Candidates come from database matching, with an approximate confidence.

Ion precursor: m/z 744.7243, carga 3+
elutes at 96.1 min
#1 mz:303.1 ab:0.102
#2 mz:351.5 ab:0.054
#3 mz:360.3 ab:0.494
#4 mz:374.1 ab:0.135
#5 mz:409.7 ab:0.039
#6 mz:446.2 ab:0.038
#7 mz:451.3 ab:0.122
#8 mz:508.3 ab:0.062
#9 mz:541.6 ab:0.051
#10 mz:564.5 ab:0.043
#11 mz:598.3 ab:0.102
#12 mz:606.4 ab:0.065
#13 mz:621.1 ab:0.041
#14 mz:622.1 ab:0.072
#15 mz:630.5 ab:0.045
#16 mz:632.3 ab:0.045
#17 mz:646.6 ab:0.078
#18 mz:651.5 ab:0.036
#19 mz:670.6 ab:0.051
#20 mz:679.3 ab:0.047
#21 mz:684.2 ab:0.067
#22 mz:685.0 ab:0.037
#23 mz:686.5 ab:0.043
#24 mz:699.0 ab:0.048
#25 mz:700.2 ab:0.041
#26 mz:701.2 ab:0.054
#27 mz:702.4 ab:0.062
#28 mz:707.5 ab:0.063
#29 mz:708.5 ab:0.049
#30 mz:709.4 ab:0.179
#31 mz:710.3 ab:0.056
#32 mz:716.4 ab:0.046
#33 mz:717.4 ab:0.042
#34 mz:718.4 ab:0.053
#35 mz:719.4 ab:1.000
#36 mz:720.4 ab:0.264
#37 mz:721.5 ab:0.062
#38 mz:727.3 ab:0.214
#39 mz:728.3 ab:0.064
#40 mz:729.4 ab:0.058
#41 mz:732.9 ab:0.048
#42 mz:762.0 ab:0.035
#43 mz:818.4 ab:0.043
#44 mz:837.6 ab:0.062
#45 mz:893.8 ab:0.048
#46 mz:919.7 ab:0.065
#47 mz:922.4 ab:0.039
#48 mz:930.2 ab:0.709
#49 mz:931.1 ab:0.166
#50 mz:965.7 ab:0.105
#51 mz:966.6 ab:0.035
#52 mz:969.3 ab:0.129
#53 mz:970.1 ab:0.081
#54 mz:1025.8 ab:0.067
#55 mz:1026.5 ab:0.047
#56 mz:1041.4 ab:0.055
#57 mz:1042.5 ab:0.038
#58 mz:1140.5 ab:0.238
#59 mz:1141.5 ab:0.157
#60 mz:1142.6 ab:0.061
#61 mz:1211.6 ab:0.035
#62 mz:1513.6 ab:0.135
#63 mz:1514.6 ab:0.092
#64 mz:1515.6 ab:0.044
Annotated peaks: 451.3 -> y(1); 508.3 -> y(2); 719.4 -> y(4); 360.3 -> y(4)++; 818.4 -> y(5); 930.2 -> y(14)++; 965.7 -> y(15)++; 303.1 -> b(2); 374.1 -> b(3); 651.5 -> b(11)++; 1513.6 -> b(13); 702.4 -> y(4)-NH3; 720.4 -> y(4) iso1; 1514.6 -> b(13) iso1
Top hit: [Acetyl]-MEAPLQTEMVELVPNGK[TMTpro] (secure, 99%)
Elemental formula: C91[13C]7H163N21[15N]2O31S2; Calculated monoisotopic mass: 2231.1502 Da; Mass error: +0.4 ppm; Matched intensity: 50%; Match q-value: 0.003; Source protein: Sodium-coupled neutral amino acid transporter 3 (SLC38A3, Q99624); Location: 1-17; Neutral mass: 2231.151 Da; Residues whose order the peaks leave open: M1-E2, P4-E11, P14-N15

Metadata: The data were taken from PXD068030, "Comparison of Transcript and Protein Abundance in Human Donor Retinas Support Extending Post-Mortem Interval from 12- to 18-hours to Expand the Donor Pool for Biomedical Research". The sample material stems from Homo sapiens. Recorded for this sample: material: retina (macular punch inferior to fovea); mixed in multiplex: post-mortem interval 12 h and 18 h, 7 donors; fraction: high pH fraction 21% acetonitrile. Proteins were cut into peptides with trypsin. Measured on Orbitrap Eclipse (CID). Fragments were measured at unit resolution, so match them within 0.5 m/z.